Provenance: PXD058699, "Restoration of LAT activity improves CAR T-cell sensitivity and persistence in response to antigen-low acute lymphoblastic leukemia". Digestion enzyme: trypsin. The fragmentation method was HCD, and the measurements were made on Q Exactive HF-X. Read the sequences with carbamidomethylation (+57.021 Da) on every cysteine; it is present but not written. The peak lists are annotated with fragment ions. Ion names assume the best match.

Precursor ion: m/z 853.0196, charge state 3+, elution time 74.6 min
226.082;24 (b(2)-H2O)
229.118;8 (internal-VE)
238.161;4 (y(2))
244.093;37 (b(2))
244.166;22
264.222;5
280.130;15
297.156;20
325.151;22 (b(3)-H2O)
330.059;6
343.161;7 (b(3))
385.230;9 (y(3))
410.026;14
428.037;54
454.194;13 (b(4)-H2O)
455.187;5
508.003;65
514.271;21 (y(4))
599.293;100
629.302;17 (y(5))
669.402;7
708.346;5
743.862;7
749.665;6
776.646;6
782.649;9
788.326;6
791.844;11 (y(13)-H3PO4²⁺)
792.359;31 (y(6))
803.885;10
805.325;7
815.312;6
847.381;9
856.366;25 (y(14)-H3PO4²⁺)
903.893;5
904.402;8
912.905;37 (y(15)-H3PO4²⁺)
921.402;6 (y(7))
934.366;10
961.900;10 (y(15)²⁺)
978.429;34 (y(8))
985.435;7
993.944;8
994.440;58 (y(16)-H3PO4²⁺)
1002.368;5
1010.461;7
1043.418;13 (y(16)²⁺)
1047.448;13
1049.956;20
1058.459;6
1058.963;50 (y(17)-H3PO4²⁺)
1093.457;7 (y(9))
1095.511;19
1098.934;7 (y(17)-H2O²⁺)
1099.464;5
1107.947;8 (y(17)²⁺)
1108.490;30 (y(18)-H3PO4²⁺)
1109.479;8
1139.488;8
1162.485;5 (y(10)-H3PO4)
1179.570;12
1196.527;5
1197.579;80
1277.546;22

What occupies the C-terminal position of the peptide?
Arginine (R).

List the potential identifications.
ENVEYIER[Label:13C(6)]EES[Phospho]DGEYDEFGR[Label:13C(6)], probability 99%